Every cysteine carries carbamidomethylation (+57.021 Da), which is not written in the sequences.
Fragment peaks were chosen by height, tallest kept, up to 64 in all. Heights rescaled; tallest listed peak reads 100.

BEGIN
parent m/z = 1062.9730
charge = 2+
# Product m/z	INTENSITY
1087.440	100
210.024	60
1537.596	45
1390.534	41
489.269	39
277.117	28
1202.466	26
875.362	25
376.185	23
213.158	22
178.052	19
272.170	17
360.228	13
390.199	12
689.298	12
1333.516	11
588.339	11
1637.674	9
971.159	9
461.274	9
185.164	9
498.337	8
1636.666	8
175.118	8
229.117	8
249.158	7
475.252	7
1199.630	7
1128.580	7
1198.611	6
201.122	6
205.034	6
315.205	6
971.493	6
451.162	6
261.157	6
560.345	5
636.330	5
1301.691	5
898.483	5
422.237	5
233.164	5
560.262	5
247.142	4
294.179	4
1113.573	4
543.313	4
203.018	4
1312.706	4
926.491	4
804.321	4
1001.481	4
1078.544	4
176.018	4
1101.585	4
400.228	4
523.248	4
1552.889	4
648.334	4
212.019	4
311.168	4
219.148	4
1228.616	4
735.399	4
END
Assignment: VLFEVFGMDPDADECQPR
Confidence: 99%
Modifications: only the fixed ones; Elemental formula: C92H137N23O31S2; Precursor mass error: +1.0 ppm; Bonds covered: 15 of 17; Protein: Ribonuclease III domain-containing protein RNC1, chloroplastic (RNC1, Q9SZV0); Residues: 290-307; Protein's organism: Arabidopsis thaliana; Residues whose order the peaks leave open: V1-L2, P10-D11
Peak labels:
* 175.118 = y1
* 185.164 = a2
* 201.122 = internal EV-CO
* 213.158 = b2
* 219.148 = internal VF-CO
* 229.117 = internal EV
* 233.164 = internal LF-CO
* 247.142 = internal VF
* 261.157 = internal LF
* 272.170 = y2
* 277.117 = internal FE
* 360.228 = b3
* 376.185 = internal FEV
* 390.199 = internal LFE
* 400.228 = y3
* 451.162 = internal FGMD
* 461.274 = a4
* 489.269 = b4
* 523.248 = internal FEVF
* 560.262 = y4
* 560.345 = a5
* 588.339 = b5
* 689.298 = y5
* 735.399 = b6
* 804.321 = y6
* 875.362 = y7
* 1087.440 = y9
* 1202.466 = y10
* 1333.516 = y11
* 1390.534 = y12
* 1537.596 = y13
* 1636.666 = y14
* 1637.674 = y14 13C

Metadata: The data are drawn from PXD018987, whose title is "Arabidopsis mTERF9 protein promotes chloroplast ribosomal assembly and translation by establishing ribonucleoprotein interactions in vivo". The sample derives from Arabidopsis thaliana. The measurements were made on Q Exactive.